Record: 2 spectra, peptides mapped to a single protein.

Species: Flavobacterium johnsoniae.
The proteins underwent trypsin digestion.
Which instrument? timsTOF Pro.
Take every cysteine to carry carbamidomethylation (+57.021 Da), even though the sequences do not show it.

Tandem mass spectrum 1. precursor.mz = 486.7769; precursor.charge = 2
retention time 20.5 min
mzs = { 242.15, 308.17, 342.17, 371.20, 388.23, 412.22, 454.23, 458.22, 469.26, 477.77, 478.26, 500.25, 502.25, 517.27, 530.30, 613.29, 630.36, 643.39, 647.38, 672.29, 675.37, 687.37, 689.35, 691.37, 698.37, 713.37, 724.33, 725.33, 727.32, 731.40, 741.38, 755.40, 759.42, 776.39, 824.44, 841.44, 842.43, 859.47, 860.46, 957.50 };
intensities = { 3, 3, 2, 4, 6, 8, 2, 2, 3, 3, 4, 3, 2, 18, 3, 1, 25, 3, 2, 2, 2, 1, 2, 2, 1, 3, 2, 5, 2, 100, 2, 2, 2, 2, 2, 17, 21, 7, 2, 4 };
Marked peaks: 388.23 = y3 +NVR; 517.27 = y4 +E; 630.36 = y5 +I; 731.40 = y6 +T; 859.47 = y7 +Q; 242.15 = b2 +LQ; 371.20 = y3-NH3; 500.25 = y4-NH3; 842.43 = y7-NH3; 477.77 = prec-H2O^2; 478.26 = prec-NH3^2; 458.22 = TIEN internal
Putative peptide: LQTIENVR
ID confidence: almost certain, 99%
Runners-up: none close

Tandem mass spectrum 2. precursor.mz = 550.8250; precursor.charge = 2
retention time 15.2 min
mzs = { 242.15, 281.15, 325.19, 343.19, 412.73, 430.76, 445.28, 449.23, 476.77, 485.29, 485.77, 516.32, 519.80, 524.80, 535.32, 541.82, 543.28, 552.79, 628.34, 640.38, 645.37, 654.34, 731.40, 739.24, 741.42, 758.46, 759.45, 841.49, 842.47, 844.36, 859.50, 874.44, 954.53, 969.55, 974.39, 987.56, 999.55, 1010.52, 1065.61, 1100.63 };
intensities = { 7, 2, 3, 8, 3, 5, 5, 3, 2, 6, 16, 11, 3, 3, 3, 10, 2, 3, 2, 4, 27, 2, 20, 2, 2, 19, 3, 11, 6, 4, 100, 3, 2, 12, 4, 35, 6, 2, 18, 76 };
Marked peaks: 516.32 = y4; 645.37 = y5 +E; 758.46 = y6 +I; 859.50 = y7 +T; 987.56 = y8 +Q; 242.15 = b2 +LQ; 343.19 = b3 +T; 954.53 = b8; 628.34 = y5-NH3; 741.42 = y6-NH3; 841.49 = y7-H2O; 842.47 = y7-NH3; 969.55 = y8-H2O; 485.29 = y8-H2O^2; 485.77 = y8-NH3^2; 325.19 = b3-H2O; 541.82 = prec-H2O^2; 1100.63 = prec
Putative peptide: LQTIENVRK
ID confidence: almost certain, 99%
Runners-up: none close

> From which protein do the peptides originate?
Biotin synthase (bioB, A5FLT1).

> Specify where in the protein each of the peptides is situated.
LQTIENVR (177-184), LQTIENVRK (177-185).

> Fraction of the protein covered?
9 of 363 residues; coverage 2%.